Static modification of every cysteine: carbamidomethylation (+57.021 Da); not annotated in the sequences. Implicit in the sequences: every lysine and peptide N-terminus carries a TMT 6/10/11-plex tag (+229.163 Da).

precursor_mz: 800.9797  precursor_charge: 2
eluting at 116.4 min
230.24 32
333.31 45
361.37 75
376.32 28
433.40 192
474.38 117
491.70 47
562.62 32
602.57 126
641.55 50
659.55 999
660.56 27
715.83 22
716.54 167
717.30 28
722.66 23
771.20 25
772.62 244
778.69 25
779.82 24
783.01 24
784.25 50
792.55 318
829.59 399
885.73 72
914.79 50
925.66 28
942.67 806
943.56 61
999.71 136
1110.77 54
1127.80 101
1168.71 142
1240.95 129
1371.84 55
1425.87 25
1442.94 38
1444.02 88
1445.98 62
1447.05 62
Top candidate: MLQNLLPEGK (99%)
Chemical formula: C66[13C]8H127N15[15N]2O19S | Error: +1.5 ppm | Backbone bonds with an ion: 9 of 9 | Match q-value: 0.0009 | Observed mass: 1599.945 Da | Peptide ends: one end was not made by the enzyme | Order not fixed by the main ion series: none
Fragment annotation: 333.31 = a1; 361.37 = b1; 376.32 = y1; 433.40 = y2; 474.38 = b2; 562.62 = y3; 602.57 = b3; 641.55 = y4-18; 659.55 = y4; 660.56 = y4 13C; 716.54 = b4; 772.62 = y5; 829.59 = b5; 885.73 = y6; 914.79 = a6; 925.66 = b6-17; 942.67 = b6; 943.56 = b6 13C; 999.71 = y7; 1110.77 = y8-17; 1127.80 = y8; 1168.71 = b8; 1240.95 = y9

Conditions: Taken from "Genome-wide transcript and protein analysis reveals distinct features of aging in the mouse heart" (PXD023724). The sample under study is from Mus musculus. Whole hearts lysed in SDS buffer, reduced/alkylated, methanol/chloroform precipitated, Lys-C/trypsin digested, TMT 10-plex labelled, basic reversed-phase fractionated into 24 fractions, LC-MS/MS on Orbitrap Fusion. Conditions of this sample: strain: Diversity Outbred; material: heart; mixed in run: 10 mice of ages 6, 12 and 18 months, both sexes. Digestion of the proteins employed trypsin. Fragmentation by CID; spectra measured on Orbitrap Fusion. Fragment tolerance: 0.5 m/z.